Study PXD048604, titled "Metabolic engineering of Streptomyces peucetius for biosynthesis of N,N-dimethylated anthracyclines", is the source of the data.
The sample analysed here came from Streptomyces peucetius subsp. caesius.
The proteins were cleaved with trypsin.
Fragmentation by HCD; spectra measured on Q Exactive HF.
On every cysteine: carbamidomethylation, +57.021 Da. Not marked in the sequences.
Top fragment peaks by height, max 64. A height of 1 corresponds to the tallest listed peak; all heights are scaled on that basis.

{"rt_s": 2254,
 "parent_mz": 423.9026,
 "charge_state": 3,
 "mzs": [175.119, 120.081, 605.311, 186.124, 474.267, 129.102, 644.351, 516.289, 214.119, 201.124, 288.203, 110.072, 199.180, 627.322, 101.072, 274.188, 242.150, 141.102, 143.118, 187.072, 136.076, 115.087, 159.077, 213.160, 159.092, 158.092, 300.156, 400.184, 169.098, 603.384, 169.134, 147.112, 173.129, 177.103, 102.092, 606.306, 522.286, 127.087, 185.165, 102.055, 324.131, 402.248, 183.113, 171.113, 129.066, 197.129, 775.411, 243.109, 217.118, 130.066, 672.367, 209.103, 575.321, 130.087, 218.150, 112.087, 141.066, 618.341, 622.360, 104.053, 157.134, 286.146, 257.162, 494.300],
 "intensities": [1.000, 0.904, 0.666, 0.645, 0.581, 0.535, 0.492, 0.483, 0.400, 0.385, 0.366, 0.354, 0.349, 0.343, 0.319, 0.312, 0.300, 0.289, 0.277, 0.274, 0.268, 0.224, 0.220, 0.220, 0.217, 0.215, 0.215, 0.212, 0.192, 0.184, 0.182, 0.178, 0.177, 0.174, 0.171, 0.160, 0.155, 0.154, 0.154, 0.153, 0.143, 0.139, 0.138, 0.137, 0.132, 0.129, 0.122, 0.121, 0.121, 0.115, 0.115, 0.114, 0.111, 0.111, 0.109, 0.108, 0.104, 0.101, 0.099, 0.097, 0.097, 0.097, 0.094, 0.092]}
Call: NVGELIQNQVR, probability 99%
Chemical formula: C53H92N18O18
Explained intensity: 32%
Cleavages seen: 7 of 10
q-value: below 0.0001
Protein match: DNA-directed RNA polymerase subunit beta (rpoB, A0ABY6IC83)
Position in protein: 366-376
Protein's organism: Streptomyces peucetius
Ion assignments: 101.072 -> Q immonium; 102.055 -> E immonium; 112.087 -> R-17 immonium; 158.092 -> y1-17; 175.119 -> y1; 186.124 -> a2; 214.119 -> b2; 257.162 -> y2-17; 274.188 -> y2; 300.156 -> int GEL; 400.184 -> b4; 402.248 -> y3; 516.289 -> y4; 627.322 -> y5-17; 644.351 -> y5